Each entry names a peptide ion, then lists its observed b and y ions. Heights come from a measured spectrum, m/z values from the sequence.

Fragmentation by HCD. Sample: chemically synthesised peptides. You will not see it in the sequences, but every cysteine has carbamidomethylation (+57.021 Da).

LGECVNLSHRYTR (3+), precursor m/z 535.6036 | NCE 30
• 171.11 — 91 b2
• 175.12 — 80 y1
• 300.16 — 44 b3
• 366.70 — 20 y5^2
• 410.21 — 37 y6^2
• 466.76 — 19 y7^2
• 523.78 — 173 y8^2
• 573.31 — 192 y9^2
• 653.33 — 464 y10^2
• 717.85 — 295 y11^2
• 732.39 — 29 y5
• 746.36 — 1000 y12^2
• 819.42 — 70 y6

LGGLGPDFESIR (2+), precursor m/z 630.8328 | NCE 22
• 171.11 — 45 b2
• 175.12 — 42 y1
• 228.13 — 244 b3
• 288.20 — 12 y2
• 341.22 — 267 b4
• 375.24 — 63 y3
• 398.24 — 224 b5
• 432.22 — 90 y7^2
• 460.73 — 159 y8^2
• 495.29 — 4 b6
• 504.28 — 69 y4
• 517.27 — 134 y9^2
• 545.78 — 283 y10^2
• 574.29 — 172 y11^2
• 610.32 — 34 b7
• 651.35 — 75 y5
• 757.39 — 17 b8
• 766.37 — 23 y6
• 863.43 — 622 y7
• 886.43 — 26 b9
• 920.45 — 1000 y8
• 973.46 — 4 b10
• 1033.53 — 37 y9
• 1086.55 — 11 b11
• 1090.55 — 39 y10
• 1147.57 — 62 y11

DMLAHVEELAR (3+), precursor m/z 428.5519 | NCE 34
• 175.12 — 290 y1
• 180.12 — 5 y3^2
• 246.16 — 92 y2
• 247.07 — 134 b2
• 359.24 — 165 y3
• 360.16 — 7 b3
• 427.23 — 1000 y7^2
• 462.75 — 324 y8^2
• 488.28 — 195 y4
• 519.29 — 229 y9^2
• 568.25 — 8 b5
• 584.81 — 14 y10^2
• 617.33 — 496 y5
• 667.32 — 6 b6
• 716.39 — 544 y6
• 853.45 — 78 y7
• 924.49 — 25 y8

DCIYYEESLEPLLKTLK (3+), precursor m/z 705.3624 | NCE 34
• 147.11 — 376 y1
• 260.20 — 440 y2
• 276.06 — 1000 b2
• 361.24 — 156 y3
• 389.15 — 217 b3
• 406.78 — 169 y7^2
• 489.34 — 172 y4
• 552.21 — 68 b4
• 571.36 — 31 y10^2
• 602.42 — 98 y5
• 635.88 — 48 y11^2
• 700.41 — 121 y12^2
• 715.51 — 55 y6
• 781.94 — 247 y13^2
• 812.56 — 783 y7
• 863.47 — 240 y14^2
• 920.01 — 90 y15^2
• 941.60 — 208 y8
• 1054.69 — 69 y9
• 1141.72 — 179 y10
• 1270.76 — 128 y11
• 1399.80 — 56 y12

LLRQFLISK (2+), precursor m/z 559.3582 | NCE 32
• 147.11 — 362 y1
• 227.18 — 26 b2
• 234.14 — 1000 y2
• 329.71 — 75 b5^2
• 347.23 — 160 y3
• 383.28 — 71 b3
• 386.25 — 104 b6^2
• 446.27 — 10 y7^2
• 460.31 — 33 y4
• 486.31 — 27 b8^2
• 502.82 — 19 y8^2
• 511.34 — 39 b4
• 658.40 — 293 b5
• 735.44 — 12 y6
• 771.49 — 867 b6
• 884.57 — 769 b7
• 891.54 — 27 y7
• 971.60 — 239 b8
• 1004.63 — 19 y8

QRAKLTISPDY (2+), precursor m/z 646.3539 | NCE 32
• 182.08 — 78 y1
• 285.17 — 42 b2
• 297.11 — 195 y2
• 349.72 — 29 b6^2
• 356.20 — 16 b3
• 394.16 — 1000 y3
• 449.78 — 91 b8^2
• 481.19 — 319 y4
• 484.30 — 72 b4
• 498.30 — 77 b9^2
• 555.82 — 317 b10^2
• 597.38 — 114 b5
• 698.43 — 114 b6
• 811.51 — 357 b7
• 898.55 — 617 b8
• 1110.63 — 36 b10

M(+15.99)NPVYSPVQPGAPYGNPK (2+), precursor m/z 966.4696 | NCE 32
• 147.11 — 17 y1
• 244.17 — 132 y2
• 262.09 — 553 b2
• 358.21 — 36 y3
• 359.14 — 201 b3
• 415.23 — 82 y4
• 458.21 — 341 b4
• 578.29 — 16 y5
• 612.82 — 22 y12^2
• 621.27 — 65 b5
• 656.34 — 16 y13^2
• 675.35 — 610 y6
• 708.30 — 72 b6
• 746.38 — 73 y7
• 803.40 — 55 y8
• 835.93 — 18 y16^2
• 900.46 — 1000 y9
• 904.42 — 10 b8
• 1028.52 — 71 y10
• 1032.48 — 10 b9
• 1127.58 — 32 y11
• 1224.64 — 481 y12
• 1311.67 — 309 y13
• 1474.73 — 163 y14
• 1573.80 — 21 y15
• 1670.85 — 28 y16

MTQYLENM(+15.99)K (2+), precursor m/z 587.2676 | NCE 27
• 147.11 — 71 y1
• 233.10 — 434 b2
• 294.15 — 92 y2
• 325.66 — 57 y5^2
• 361.15 — 262 b3
• 407.19 — 18 y6^2
• 408.19 — 348 y3
• 471.22 — 189 y7^2
• 521.75 — 239 y8^2
• 524.22 — 151 b4
• 537.23 — 554 y4
• 637.30 — 40 b5
• 650.32 — 653 y5
• 766.34 — 17 b6
• 813.38 — 1000 y6
• 880.39 — 8 b7
• 941.44 — 440 y7
• 1042.49 — 269 y8

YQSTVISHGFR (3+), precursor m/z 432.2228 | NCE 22
• 175.12 — 19 y1
• 258.64 — 26 y4^2
• 292.13 — 225 b2
• 302.15 — 38 y5^2
• 358.70 — 34 y6^2
• 379.21 — 45 y3
• 408.23 — 77 y7^2
• 458.75 — 68 y8^2
• 502.27 — 1000 y9^2
• 516.27 — 45 y4
• 566.30 — 136 y10^2
• 603.30 — 136 y5
• 716.38 — 55 y6
• 815.45 — 25 y7

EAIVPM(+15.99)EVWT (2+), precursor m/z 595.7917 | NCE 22
• 201.09 — 406 b2
• 306.14 — 78 y2
• 314.17 — 1000 b3
• 413.24 — 528 b4
• 510.29 — 47 b5
• 778.34 — 287 y6
• 877.41 — 190 y7
• 885.44 — 181 b8

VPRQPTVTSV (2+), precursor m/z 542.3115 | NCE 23
• 118.09 — 100 y1
• 197.13 — 62 b2
• 205.12 — 763 y2
• 306.17 — 519 y3
• 389.73 — 138 b7^2
• 440.26 — 323 b8^2
• 481.29 — 92 b4
• 483.77 — 418 b9^2
• 492.78 — 269 y9^2
• 679.39 — 229 b6
• 778.46 — 1000 b7
• 879.50 — 803 b8
• 966.54 — 177 b9
• 984.55 — 105 y9

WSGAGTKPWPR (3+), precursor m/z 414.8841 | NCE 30
• 175.12 — 50 y1
• 272.17 — 181 y2
• 274.12 — 29 b2
• 278.16 — 167 y4^2
• 342.20 — 48 y5^2
• 392.73 — 13 y6^2
• 421.24 — 98 y7^2
• 456.76 — 105 y8^2
• 458.25 — 81 y3
• 485.27 — 220 y9^2
• 528.78 — 399 y10^2
• 555.30 — 1000 y4
• 683.40 — 99 y5
• 784.45 — 47 y6
• 841.47 — 77 y7
• 912.51 — 15 y8

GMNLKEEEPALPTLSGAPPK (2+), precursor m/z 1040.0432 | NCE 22
• 303.11 — 94 b3
• 341.22 — 789 y3
• 416.20 — 243 b4
• 469.28 — 55 y5
• 556.31 — 101 y6
• 673.33 — 280 b6
• 802.38 — 280 b7
• 832.45 — 106 y16^2
• 867.49 — 565 y9
• 918.46 — 60 b18^2
• 931.42 — 994 b8
• 946.01 — 61 y18^2
• 980.58 — 122 y10
• 1099.51 — 69 b10
• 1148.67 — 1000 y12
• 1212.59 — 508 b11
• 1277.71 — 143 y13
• 1406.75 — 153 y14
• 1535.80 — 351 y15
• 1738.87 — 330 b17